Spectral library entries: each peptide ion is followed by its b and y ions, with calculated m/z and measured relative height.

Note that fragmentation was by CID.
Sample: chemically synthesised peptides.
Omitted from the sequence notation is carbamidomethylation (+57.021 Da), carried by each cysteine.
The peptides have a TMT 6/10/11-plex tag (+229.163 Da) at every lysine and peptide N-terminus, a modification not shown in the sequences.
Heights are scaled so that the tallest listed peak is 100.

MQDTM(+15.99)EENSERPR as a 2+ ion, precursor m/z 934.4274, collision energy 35
272.172, 4 [y2];
361.211, 6 [b1];
428.273, 17 [y3];
489.269, 6 [b2];
604.296, 100 [b3];
632.783, 4 [y10^2+];
644.347, 4 [y5];
705.344, 4 [b4];
758.390, 19 [y6];
798.845, 4 [b11^2+];
847.372, 15 [b12^2+];
852.379, 2 [b5];
887.433, 19 [y7];
981.422, 8 [b6];
1016.476, 2 [y8];
1110.464, 10 [b7];
1224.507, 2 [b8];
1264.559, 33 [y10];
1440.582, 10 [b10];
1596.683, 4 [b11]

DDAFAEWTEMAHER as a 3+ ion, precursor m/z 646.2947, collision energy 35
221.114, 1 [y3^2+];
256.632, 1 [y4^2+];
304.162, 10 [y2];
322.153, 4 [y5^2+];
345.197, 2 [b1];
386.674, 3 [y6^2+];
437.198, 13 [y7^2+];
441.220, 26 [y3];
460.224, 7 [b2];
512.258, 40 [y4];
530.237, 25 [y8^2+];
531.261, 15 [b3];
594.759, 8 [y9^2+];
630.277, 8 [y10^2+];
678.330, 33 [b4];
739.330, 6 [y12^2+];
749.367, 41 [b5];
772.341, 49 [y6];
817.361, 12 [b12^2+];
873.388, 56 [y7];
878.409, 100 [b6];
881.883, 20 [b13^2+];
1059.468, 14 [y8];
1064.489, 12 [b7];
1165.536, 2 [b8];
1188.510, 2 [y9];
1294.579, 4 [b9];
1496.656, 2 [b11]

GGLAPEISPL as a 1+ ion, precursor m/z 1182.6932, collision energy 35
344.213, 10 [b2];
429.271, 25 [y4];
457.297, 44 [b3];
528.334, 100 [b4];
625.387, 7 [b5];
655.366, 14 [y6];
726.403, 14 [y7];
754.430, 80 [b6];
839.487, 22 [y8];
867.514, 68 [b7];
896.509, 5 [y9];
954.546, 86 [b8];
1051.599, 14 [b9]

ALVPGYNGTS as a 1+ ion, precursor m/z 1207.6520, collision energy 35
414.291, 31 [b2];
513.360, 84 [b3];
598.247, 1 [y6];
610.413, 1 [b4];
667.434, 5 [b5];
695.299, 100 [y7];
794.368, 11 [y8];
830.497, 16 [b6];
907.452, 3 [y9];
944.540, 17 [b7];
1001.562, 6 [b8];
1102.609, 25 [b9]

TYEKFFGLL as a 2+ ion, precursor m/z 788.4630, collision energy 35
331.218, 4 [b1];
477.305, 2 [y6^2+];
490.794, 12 [b4^2+];
494.281, 3 [b2];
564.329, 28 [b5^2+];
596.344, 1 [y5];
623.324, 28 [b3];
637.863, 49 [b6^2+];
666.374, 93 [b7^2+];
722.916, 100 [b8^2+];
953.602, 12 [y6];
980.582, 3 [b4];
1082.645, 4 [y7];
1127.650, 3 [b5];
1245.708, 8 [y8];
1331.740, 1 [b7]

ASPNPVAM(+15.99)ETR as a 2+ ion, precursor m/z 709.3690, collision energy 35
276.167, 100 [y2];
301.207, 61 [b1];
361.679, 3 [y6^2+];
388.239, 97 [b2];
405.209, 8 [y3];
410.205, 1 [y7^2+];
467.227, 2 [y8^2+];
485.292, 2 [b3];
515.753, 1 [y9^2+];
552.245, 7 [y4];
559.269, 16 [y10^2+];
599.335, 84 [b4];
623.282, 14 [y5];
696.388, 5 [b5];
722.350, 2 [y6];
795.456, 61 [b6];
819.403, 33 [y7];
866.493, 59 [b7];
933.446, 7 [y8];
1013.529, 14 [b8];
1030.499, 85 [y9];
1117.531, 59 [y10];
1142.571, 70 [b9];
1243.619, 17 [b10]

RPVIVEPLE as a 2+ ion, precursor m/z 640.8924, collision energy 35
261.145, 8 [y2];
348.242, 5 [b4^2+];
358.197, 25 [y3];
386.271, 7 [b1];
397.776, 13 [b5^2+];
462.297, 67 [b6^2+];
487.240, 3 [y4];
510.824, 73 [b7^2+];
567.366, 100 [b8^2+];
582.393, 13 [b3];
586.308, 3 [y5];
695.477, 8 [b4];
699.392, 12 [y6];
794.545, 20 [b5];
798.461, 1 [y7];
895.513, 6 [y8];
923.588, 77 [b6];
1020.640, 1 [b7];
1133.724, 3 [b8]

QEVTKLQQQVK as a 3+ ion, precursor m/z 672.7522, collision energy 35
358.229, 35 [b1];
376.276, 82 [y1];
475.344, 59 [y2];
487.271, 71 [b2];
522.826, 100 [b5^2+];
579.368, 53 [b6^2+];
586.340, 47 [b3];
603.403, 47 [y3];
643.398, 76 [b7^2+];
687.387, 18 [b4];
707.427, 59 [b8^2+];
715.958, 59 [y8^2+];
731.461, 53 [y4];
765.493, 53 [y9^2+];
771.456, 82 [b9^2+];
820.990, 47 [b10^2+];
830.014, 76 [y10^2+];
859.520, 41 [y5];
972.604, 35 [y6];
1044.645, 6 [b5];
1157.729, 12 [b6];
1285.788, 6 [b7]

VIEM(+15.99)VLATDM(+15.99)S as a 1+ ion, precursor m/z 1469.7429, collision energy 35
442.323, 4 [b2];
571.365, 22 [b3];
653.281, 2 [y6];
718.401, 18 [b4];
752.349, 2 [y7];
817.469, 41 [b5];
930.553, 78 [b6];
1001.590, 83 [b7];
1028.427, 1 [y9];
1102.638, 56 [b8];
1141.512, 2 [y10];
1217.665, 100 [b9];
1364.700, 31 [b10]

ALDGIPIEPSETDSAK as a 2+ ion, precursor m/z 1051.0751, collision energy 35
301.207, 2 [b1];
376.276, 4 [y1];
414.291, 5 [b2];
447.313, 2 [y2];
529.318, 47 [b3];
534.345, 21 [y3];
586.340, 40 [b4];
649.372, 2 [y4];
653.340, 2 [y10^2+];
699.424, 64 [b5];
701.867, 2 [y11^2+];
750.419, 6 [y5];
796.477, 2 [b6];
879.462, 2 [y6];
909.561, 9 [b7];
966.494, 2 [y7];
1038.603, 11 [b8];
1063.547, 33 [y8];
1192.589, 8 [y9];
1305.674, 2 [y10];
1351.731, 2 [b11];
1402.726, 100 [y11];
1515.810, 1 [y12];
1567.805, 8 [b13];
1572.832, 24 [y13];
1687.859, 2 [y14];
1725.874, 1 [b15];
1800.943, 1 [y15]

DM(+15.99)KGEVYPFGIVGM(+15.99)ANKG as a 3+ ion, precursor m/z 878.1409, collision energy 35
345.197, 2 [b1];
433.297, 1 [y2];
518.281, 3 [b5^2+];
547.340, 3 [y3];
567.815, 4 [b6^2+];
618.377, 4 [y4];
619.842, 1 [y10^2+];
649.347, 15 [b7^2+];
668.368, 5 [y11^2+];
697.873, 2 [b8^2+];
749.900, 3 [y12^2+];
765.413, 2 [y5];
771.407, 6 [b9^2+];
799.434, 1 [y13^2+];
799.918, 11 [b10^2+];
822.434, 13 [y6];
849.490, 1 [b3];
856.460, 100 [b11^2+];
863.955, 1 [y14^2+];
906.512, 18 [b4];
921.503, 6 [y7];
934.505, 4 [b13^2+];
1008.023, 3 [b14^2+];
1034.587, 1 [y8];
1043.541, 3 [b15^2+];
1071.095, 1 [y16^2+];
1091.608, 3 [y9];
1100.563, 1 [b16^2+];
1134.623, 2 [b6];
1144.613, 3 [y17^2+];
1238.677, 4 [y10];
1297.686, 6 [b7];
1335.729, 5 [y11];
1597.861, 1 [y13];
1598.829, 1 [b10]

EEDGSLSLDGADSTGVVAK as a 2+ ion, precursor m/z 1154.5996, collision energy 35
359.213, 6 [b1];
376.276, 23 [y1];
447.313, 16 [y2];
488.255, 9 [b2];
546.381, 16 [y3];
603.282, 61 [b3];
645.450, 2 [y4];
660.304, 4 [b4];
702.471, 9 [y5];
747.336, 12 [b5];
781.435, 2 [y14^2+];
803.519, 7 [y6];
860.420, 24 [b6];
890.551, 73 [y7];
947.452, 13 [b7];
975.497, 2 [y18^2+];
1005.578, 15 [y8];
1060.536, 10 [b8];
1076.615, 8 [y9];
1133.636, 99 [y10];
1175.563, 100 [b9];
1232.584, 7 [b10];
1248.663, 19 [y11];
1303.621, 8 [b11];
1361.747, 7 [y12];
1418.648, 48 [b12];
1448.779, 15 [y13];
1505.680, 3 [b13];
1561.864, 2 [y14];
1606.728, 3 [b14];
1648.896, 2 [y15];
1663.750, 4 [b15];
1705.917, 34 [y16];
1762.818, 7 [b16];
1820.944, 3 [y17];
1861.886, 10 [b17];
1932.924, 6 [b18];
1949.986, 2 [y18]

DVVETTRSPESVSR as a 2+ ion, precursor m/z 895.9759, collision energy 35
345.197, 6 [b1];
444.266, 4 [b2];
448.251, 11 [y4];
515.790, 1 [b7^2+];
543.334, 5 [b3];
560.291, 4 [y10^2+];
624.813, 1 [y11^2+];
672.377, 12 [b4];
674.347, 9 [y6];
715.870, 4 [b11^2+];
723.881, 100 [y13^2+];
761.379, 10 [y7];
765.404, 4 [b12^2+];
773.424, 5 [b5];
808.920, 7 [b13^2+];
874.472, 19 [b6];
1030.573, 4 [b7];
1117.605, 2 [b8];
1119.575, 5 [y10];
1343.700, 8 [b10];
1446.755, 1 [y13];
1616.833, 3 [b13]